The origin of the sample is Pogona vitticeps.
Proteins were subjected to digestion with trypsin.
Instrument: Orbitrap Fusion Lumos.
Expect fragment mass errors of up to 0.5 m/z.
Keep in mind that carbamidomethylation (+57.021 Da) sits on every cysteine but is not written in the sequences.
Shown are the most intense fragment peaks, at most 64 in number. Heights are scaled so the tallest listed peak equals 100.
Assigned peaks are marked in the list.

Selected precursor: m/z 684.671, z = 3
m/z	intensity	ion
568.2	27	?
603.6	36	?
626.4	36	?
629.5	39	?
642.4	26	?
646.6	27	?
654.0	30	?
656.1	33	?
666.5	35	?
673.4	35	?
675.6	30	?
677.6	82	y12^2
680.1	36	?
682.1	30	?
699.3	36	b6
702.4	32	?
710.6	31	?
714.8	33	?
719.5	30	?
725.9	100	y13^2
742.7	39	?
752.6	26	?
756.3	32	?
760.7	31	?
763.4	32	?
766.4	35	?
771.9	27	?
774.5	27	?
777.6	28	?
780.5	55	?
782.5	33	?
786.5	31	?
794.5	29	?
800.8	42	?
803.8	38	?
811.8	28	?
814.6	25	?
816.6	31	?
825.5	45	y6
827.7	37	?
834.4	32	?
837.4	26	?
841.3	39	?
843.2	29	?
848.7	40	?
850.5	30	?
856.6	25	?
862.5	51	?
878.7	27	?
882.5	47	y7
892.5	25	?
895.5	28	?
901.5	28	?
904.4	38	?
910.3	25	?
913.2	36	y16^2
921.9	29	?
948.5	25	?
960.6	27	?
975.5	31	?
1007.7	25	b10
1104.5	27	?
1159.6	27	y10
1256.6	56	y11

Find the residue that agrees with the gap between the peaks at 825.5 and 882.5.
Measured gap 57.0 versus residue mass 57.0: a match to glycine (G).

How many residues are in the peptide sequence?
18 residues long.

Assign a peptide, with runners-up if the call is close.
VKQDMPPPGGYGPFDYKR [confident]